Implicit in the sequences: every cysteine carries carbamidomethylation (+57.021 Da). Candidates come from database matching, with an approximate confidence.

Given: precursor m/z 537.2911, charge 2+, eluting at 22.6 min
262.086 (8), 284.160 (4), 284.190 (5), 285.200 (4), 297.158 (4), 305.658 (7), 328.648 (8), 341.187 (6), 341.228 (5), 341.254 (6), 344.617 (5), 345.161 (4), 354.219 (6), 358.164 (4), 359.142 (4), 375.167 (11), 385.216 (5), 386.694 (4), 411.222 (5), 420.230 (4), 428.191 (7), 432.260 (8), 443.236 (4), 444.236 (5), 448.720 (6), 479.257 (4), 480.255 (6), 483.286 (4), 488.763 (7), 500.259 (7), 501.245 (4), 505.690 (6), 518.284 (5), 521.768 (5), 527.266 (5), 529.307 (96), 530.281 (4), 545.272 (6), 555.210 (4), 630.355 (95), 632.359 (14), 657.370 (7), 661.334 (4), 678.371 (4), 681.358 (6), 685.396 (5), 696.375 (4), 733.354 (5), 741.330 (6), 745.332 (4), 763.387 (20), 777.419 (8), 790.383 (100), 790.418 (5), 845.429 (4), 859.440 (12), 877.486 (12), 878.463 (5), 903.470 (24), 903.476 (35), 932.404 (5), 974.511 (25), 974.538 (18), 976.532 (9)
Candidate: VALCTPGVTR
Est. probability: 99%
Other possibilities: none found
Mods: only the fixed ones; Intensity explained: 54%; Bonds covered: 6 of 9; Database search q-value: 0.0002; From protein: Outer membrane protein (CCNA_03609, A0A0H3CCM9); Protein positions: 105-114; Species: Caulobacter vibrioides; Precursor neutral mass: 1072.568 Da
Fragment matches:
262.086  internal CT
345.161  internal ALC
375.167  internal LCT
386.694  y7-H2O^2
432.260  y4
443.236  y8-H2O^2
444.236  b4
527.266  b5-H2O
529.307  y5
545.272  b5
630.355  y6
790.383  y7
903.470  y8
974.511  y9

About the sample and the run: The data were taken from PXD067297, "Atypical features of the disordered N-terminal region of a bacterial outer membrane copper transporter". Source species: Caulobacter vibrioides NA1000. Experimental condition: strain: NA1000; medium: PYE. The protein sample was treated with trypsin for digestion. The experiment used timsTOF Pro as its mass spectrometer.